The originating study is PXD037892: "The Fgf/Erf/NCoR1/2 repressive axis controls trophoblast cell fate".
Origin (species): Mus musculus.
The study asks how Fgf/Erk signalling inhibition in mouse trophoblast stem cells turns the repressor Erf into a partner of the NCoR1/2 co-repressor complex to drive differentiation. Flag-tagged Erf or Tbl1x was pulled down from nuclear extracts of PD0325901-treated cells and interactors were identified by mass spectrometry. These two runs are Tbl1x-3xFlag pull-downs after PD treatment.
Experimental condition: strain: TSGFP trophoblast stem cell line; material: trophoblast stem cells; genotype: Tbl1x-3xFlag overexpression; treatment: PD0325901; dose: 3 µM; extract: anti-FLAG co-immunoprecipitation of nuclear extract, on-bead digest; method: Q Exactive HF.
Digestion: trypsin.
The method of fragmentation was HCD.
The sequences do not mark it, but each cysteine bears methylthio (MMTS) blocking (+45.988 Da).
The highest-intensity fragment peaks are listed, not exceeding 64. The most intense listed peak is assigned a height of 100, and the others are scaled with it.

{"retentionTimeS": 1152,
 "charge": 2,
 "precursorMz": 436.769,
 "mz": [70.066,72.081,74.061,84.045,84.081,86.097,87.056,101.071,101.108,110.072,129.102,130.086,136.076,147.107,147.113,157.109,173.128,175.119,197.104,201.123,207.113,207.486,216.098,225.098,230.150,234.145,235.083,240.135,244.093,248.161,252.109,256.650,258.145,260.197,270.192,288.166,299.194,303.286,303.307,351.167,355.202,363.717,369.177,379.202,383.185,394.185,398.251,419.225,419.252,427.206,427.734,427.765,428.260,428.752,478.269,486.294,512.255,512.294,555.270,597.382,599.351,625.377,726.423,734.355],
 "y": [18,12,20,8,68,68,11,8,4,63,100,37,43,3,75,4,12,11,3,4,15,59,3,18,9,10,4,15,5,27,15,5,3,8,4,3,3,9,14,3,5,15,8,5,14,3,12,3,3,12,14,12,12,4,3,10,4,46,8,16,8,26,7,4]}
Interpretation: RLQNLTK
Estimated probability: 95%
Molecular formula: C37H69N13O11
Calculated monoisotopic mass: 871.5240 Da
Explained intensity: 56%
Bond coverage: 5 of 6
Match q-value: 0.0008
Protein match: Outer kinetochore KNL1 complex subunit ZWINT (Zwint, Q9CQU5)
Position in protein: 168-174
Species: Mus musculus
Residues whose order the peaks leave open: R1-L2
Peak identities: y_1-H2O at 129.102, y_1 at 147.113, imm(L/I) at 86.097, imm(K-NH3) at 84.081, b_4 at 512.294, y_1-NH3 at 130.086, y_2 at 248.161, b_5 at 625.377, imm(T) at 74.061, a_5 at 597.382, b_6++ at 363.717, b_3 at 398.251, precursor-H2O++ at 427.765, precursor-NH3++ at 428.260, imm(N) at 87.056, y_2-H2O at 230.150, imm(Q-NH3) at 84.045, imm(Q) at 101.071, b_6 at 726.423, b_6-NH3++ at 355.202, b_4++ at 256.650, imm(K) at 101.108, b_2 at 270.192